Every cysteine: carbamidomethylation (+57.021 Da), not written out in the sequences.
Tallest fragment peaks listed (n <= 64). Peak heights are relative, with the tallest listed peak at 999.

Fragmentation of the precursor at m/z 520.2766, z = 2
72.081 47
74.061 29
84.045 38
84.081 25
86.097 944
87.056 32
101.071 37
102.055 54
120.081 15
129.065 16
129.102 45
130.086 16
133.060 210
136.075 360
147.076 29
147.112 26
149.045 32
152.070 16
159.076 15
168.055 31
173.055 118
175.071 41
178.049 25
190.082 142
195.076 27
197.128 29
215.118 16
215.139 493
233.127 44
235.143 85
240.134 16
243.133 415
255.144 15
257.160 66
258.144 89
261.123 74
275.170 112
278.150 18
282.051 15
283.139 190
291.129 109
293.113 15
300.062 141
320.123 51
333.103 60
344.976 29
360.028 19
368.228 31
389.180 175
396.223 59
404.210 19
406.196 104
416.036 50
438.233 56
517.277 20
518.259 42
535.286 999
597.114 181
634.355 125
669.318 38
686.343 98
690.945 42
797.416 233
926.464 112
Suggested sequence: IEYVPYQK, high, 99%
Mods: none
Calculated mass: 1038.5386 Da
Backbone bonds with an ion: 7 of 7
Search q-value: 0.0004
Ion assignments:
72.08  V immonium
84.05  E-18 immonium
84.08  K-17 immonium
86.10  L/I immonium
101.07  Q immonium
102.06  E immonium
129.10  y1-18
130.09  y1-17
136.08  Y immonium
147.11  y1
197.13  internal VP
215.14  a2
233.13  internal PY-28
243.13  b2
257.16  y2-18
258.14  y2-17
261.12  internal PY
275.17  y2
293.11  internal EY
389.18  internal PYQ
406.20  b3
438.23  y3
517.28  y4-18
518.26  y4-17
535.29  y4
634.36  y5
797.42  y6
926.46  y7

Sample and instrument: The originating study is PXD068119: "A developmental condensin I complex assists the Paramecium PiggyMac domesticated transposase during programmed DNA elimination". Sample species: Paramecium tetraurelia. The proteins underwent trypsin digestion. MS instrument: timsTOF Pro 2.